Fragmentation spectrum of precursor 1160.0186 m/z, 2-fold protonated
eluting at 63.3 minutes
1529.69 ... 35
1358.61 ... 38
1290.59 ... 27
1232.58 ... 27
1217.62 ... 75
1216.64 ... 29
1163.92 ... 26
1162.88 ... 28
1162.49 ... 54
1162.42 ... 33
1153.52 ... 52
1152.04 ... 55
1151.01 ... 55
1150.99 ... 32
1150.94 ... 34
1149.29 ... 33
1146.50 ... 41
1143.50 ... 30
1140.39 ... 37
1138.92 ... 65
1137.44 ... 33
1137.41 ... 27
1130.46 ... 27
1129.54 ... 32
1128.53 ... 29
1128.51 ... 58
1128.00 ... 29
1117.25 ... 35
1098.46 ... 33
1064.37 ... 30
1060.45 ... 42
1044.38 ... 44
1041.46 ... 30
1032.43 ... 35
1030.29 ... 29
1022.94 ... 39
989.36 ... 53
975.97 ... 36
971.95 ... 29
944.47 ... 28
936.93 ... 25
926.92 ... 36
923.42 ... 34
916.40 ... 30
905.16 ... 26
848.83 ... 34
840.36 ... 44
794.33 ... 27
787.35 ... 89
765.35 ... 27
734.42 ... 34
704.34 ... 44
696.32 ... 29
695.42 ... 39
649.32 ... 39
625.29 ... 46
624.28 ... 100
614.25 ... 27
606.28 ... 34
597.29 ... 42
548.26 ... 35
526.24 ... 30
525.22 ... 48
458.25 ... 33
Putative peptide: SWHNVYC(+71.04)VINNQEM(+15.99)GFYK 90%
PTMs: propionamide on C7 and oxidation on M14 | Mass error: -1.0 ppm | Matched intensity: 22% | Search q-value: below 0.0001 | Protein match: Spectrin beta chain, non-erythrocytic 1 (SPTBN1, Q01082) | Protein positions: 2221-2238
Peak labels:
ion	m/z
b5	624.28
b6	787.35
parent-H2O²⁺	1151.01
b4	525.22
b8	1060.45
y9	1146.50
y11	1358.61
y8	1032.43
b12	1529.69
b5-H2O	606.28
b12²⁺	765.35

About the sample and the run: Origin (species): Homo sapiens. Experimental condition: material: cerebral cortex; clinical group: chronic traumatic encephalopathy; extract: sarkosyl-insoluble fraction. The protease here was trypsin. The mass spectrometer was timsTOF Pro.